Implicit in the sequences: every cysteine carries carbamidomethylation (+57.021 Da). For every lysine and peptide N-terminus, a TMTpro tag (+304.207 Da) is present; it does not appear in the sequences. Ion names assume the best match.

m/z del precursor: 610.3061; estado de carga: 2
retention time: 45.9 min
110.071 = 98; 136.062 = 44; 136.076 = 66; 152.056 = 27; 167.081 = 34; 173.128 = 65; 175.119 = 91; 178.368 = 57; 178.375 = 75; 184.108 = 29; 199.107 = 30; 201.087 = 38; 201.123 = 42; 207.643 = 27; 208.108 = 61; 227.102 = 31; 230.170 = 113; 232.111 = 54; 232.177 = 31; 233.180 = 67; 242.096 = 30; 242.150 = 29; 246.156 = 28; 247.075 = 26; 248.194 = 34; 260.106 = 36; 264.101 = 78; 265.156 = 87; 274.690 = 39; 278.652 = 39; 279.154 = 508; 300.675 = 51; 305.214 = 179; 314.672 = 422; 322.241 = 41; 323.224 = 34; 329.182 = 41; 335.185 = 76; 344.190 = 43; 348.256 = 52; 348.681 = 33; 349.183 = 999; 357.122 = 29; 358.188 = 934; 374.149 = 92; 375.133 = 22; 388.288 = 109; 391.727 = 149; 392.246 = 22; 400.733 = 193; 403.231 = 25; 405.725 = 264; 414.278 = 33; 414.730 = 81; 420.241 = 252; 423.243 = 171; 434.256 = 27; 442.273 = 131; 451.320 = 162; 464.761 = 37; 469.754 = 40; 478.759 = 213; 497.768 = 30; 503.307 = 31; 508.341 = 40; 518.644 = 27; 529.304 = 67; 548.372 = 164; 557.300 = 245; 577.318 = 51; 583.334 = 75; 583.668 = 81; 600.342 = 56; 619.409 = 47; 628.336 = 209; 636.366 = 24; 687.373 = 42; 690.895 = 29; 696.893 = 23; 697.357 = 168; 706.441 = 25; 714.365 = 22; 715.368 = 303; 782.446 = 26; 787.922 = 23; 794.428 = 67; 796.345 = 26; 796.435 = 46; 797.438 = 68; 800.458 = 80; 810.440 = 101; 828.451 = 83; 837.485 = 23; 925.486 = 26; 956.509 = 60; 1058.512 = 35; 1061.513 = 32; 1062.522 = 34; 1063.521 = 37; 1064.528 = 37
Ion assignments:
y2	264.101
b1	420.241
b2	557.300
b3	628.336
b4	715.368
b4²⁺	358.188
b5	828.451
b5²⁺	414.730
b6	956.509
b6²⁺	478.759
y2-NH3	247.075
y3-H2O	374.149
y3-NH3	375.133
b4-H2O	697.357
b4-H2O²⁺	349.183
b5-H2O	810.440
b5-H2O²⁺	405.725
b6-H2O²⁺	469.754
a1	392.246
a2	529.304
a3	600.342
a4	687.373
a5	800.458
internal SI-CO	173.128
internal SI	201.123
internal QM-CO	232.111
internal IQ	242.150
internal QM	260.106
internal SIQ	329.182
imm H	110.071
whole tag	305.214
Putative peptide: DHASIQMN (good)
Monoisotopic mass: 1218.5988 Da
Precursor mass error: -0.9 ppm
Share of listed intensity explained: 52%
Bonds covered: 6 of 7
Specificity: one end was not made by the enzyme

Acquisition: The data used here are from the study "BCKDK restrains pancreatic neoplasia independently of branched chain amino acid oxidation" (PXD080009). Organism: Mus musculus. The sample: material: pancreas tissue; extract: phosphopeptide enrichment (Fe-NTA). Peptides were generated by digestion with trypsin. Fragmentation by HCD; spectra measured on Orbitrap Fusion Lumos.